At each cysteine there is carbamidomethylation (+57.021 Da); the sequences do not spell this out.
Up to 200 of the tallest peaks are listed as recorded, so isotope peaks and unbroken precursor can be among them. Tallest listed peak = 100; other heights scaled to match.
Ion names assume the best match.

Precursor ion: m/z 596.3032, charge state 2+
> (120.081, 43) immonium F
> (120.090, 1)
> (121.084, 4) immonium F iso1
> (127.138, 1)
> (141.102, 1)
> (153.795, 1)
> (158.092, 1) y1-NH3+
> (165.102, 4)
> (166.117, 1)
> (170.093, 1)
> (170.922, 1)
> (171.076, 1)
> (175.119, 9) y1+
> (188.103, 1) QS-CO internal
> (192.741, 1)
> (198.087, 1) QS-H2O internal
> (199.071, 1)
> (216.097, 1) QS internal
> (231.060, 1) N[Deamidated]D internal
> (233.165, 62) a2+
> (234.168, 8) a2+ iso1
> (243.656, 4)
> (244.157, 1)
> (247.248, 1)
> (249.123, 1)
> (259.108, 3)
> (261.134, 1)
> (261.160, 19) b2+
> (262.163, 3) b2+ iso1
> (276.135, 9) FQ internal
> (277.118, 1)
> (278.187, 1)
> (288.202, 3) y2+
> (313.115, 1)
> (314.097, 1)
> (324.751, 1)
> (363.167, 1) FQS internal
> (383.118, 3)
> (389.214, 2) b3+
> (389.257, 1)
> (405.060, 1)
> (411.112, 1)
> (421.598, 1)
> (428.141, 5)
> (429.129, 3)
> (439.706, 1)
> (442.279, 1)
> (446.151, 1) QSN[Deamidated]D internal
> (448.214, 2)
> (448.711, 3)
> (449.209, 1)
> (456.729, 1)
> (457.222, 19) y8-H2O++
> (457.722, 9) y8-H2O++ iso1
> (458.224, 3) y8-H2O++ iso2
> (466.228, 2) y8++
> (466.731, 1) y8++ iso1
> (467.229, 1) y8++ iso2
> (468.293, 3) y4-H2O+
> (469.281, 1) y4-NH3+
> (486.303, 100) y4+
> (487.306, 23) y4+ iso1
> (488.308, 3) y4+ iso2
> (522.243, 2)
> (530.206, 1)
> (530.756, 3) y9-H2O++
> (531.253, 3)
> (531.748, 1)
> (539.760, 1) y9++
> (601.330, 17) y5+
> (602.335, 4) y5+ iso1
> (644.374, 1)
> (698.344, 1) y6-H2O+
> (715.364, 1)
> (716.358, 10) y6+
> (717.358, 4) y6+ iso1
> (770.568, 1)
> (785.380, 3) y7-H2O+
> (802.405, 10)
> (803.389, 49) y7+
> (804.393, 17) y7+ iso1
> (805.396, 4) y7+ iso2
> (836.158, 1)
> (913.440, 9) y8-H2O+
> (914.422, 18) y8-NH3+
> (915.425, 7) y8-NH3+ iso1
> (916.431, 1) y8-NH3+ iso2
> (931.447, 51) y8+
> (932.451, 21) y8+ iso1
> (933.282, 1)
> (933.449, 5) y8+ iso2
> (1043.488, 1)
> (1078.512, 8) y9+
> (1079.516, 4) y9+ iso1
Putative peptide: LFQSN[Deamidated]DPTLR (very high, 99%)
Modifications: deamidation on N5 | Elemental formula: C52H82N14O18 | Calculated monoisotopic mass: 1190.5932 Da | Precursor mass error: -1.1 ppm | Backbone bonds with an ion: 8 of 9 | Protein match: Coatomer subunit gamma-1 (COPG1, Q9Y678) | Location: 76-85 | Organism: Homo sapiens | Observed mass: 1190.592 Da | Order not fixed by the main ion series: P7-T8

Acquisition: Source organism: Homo sapiens. Enzymatic digestion was performed using trypsin. Ion dissociation was performed by HCD.